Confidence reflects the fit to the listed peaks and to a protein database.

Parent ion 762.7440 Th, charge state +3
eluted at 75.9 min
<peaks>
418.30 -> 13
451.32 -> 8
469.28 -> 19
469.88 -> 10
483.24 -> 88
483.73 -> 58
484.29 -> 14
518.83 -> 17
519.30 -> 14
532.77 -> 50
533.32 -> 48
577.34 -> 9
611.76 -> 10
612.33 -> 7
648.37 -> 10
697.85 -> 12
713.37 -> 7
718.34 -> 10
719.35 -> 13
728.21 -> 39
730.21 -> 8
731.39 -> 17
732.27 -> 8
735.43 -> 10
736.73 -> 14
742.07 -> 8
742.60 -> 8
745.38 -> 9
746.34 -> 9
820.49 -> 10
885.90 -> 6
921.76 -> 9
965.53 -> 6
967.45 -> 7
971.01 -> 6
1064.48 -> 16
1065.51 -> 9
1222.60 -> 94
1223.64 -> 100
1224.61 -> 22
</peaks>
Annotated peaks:
  1222.60 y12
  483.24 b6^2
  532.77 b7^2
  731.39 b4
  1064.48 b7
  719.35 y7
  418.30 b1
  611.76 y12^2
  820.49 y8
  1065.51 b7 13C
  732.27 b4 13C
  730.21 y14^2
  713.37 b4-H2O
  967.45 y9
  965.53 b6
Plausible peptides:
  (+304.21)-LPESPHVPSAFTGATPAFR (high)
Molecular formula: C99[13C]7H161N25[15N]2O29; Calculated mass: 2285.2129 Da; Share of listed intensity explained: 43%; Bond coverage: 8 of 18; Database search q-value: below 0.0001; Protein: UDP-glucose 4-epimerase (KY5_0698, A0A291Q2K6); Protein's organism: Streptomyces formicae; Measured neutral mass: 2285.210 Da

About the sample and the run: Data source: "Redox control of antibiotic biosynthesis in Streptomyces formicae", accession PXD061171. Sample: Streptomyces formicae. Conditions of this sample: material: whole-cell biomass; medium: SFM agar; time: 5 days growth. The sample was digested using trypsin. MS2 spectra: CID, acquired on Orbitrap Eclipse. MS2 resolution: low (0.5 m/z tolerance).